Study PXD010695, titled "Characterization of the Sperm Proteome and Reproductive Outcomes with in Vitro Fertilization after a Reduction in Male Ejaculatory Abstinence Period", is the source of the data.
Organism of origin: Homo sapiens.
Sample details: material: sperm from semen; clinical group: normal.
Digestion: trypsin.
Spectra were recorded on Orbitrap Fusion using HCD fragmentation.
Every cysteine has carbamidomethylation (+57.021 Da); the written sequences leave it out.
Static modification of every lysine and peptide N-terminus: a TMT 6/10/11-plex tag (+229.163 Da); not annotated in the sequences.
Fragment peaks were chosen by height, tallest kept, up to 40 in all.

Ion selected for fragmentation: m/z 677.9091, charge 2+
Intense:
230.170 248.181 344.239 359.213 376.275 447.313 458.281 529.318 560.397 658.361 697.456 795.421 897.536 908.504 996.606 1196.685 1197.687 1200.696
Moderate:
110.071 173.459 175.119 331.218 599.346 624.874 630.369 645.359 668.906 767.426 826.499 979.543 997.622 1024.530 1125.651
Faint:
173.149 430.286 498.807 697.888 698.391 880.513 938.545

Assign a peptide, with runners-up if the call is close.
EVAEHLAK, firm

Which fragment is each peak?
y1 at 376.275, y2 at 447.313, y3 at 560.397, y4 at 697.456, y5 at 826.499, y6 at 897.536, y7 at 996.606, y7^2+ at 498.807, b1 at 359.213, b2 at 458.281, b3 at 529.318, b4 at 658.361, b5 at 795.421, b6 at 908.504, b7 at 979.543, y6-17 at 880.513, a1 at 331.218, a2 at 430.286, a4 at 630.369, a5 at 767.426, p-18^2+ at 668.906, Imm-H at 110.071, whole tag at 230.170